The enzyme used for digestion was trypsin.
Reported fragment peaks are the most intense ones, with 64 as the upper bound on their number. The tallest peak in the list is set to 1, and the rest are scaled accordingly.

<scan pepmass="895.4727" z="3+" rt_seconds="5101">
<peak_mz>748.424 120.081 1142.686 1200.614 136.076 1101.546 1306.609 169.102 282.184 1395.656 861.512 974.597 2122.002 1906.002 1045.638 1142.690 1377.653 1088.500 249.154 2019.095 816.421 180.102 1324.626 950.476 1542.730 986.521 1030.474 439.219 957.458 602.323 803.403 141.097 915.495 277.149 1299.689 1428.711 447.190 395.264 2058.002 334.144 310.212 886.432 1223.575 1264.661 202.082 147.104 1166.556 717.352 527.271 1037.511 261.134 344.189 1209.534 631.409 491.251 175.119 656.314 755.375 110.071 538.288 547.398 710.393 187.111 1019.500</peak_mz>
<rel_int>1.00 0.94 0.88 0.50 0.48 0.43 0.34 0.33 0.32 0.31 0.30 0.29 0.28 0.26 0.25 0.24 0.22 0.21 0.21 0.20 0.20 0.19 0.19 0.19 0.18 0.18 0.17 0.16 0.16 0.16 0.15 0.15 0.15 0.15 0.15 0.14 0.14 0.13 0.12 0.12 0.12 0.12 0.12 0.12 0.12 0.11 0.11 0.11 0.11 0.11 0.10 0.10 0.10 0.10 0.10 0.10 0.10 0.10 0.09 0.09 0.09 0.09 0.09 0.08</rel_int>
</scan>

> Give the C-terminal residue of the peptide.
Residue: lysine (K).

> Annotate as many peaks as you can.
[(110.071, "imm. H"), (120.081, "imm. F"), (136.076, "imm. Y"), (261.134, "y4-17^2"), (282.184, "internal-PAL"), (310.212, "internal-PLV"), (395.264, "internal-PALL"), (439.219, "y3"), (538.288, "y4"), (748.424, "y6"), (803.403, "b6"), (861.512, "y7"), (950.476, "b7"), (974.597, "y8"), (1019.500, "b8-18"), (1037.511, "b8"), (1045.638, "y9"), (1142.686, "y10"), (1166.556, "b9"), (1223.575, "b10"), (1306.609, "b11-18"), (1324.626, "b11"), (1377.653, "b12-18"), (1395.656, "b12"), (1542.730, "b13")]

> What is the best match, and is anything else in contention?
YLEFLHFSEGTAFPALLPLVYEK
Est. probability: 99%
Further peaks fit a co-eluting peptide: FTLEVVDAVVDAVGAER [z=2] - y1 175.119, b4 491.251, y6 602.323, y7 717.352, y8 816.421, y9 915.495, y13 1299.689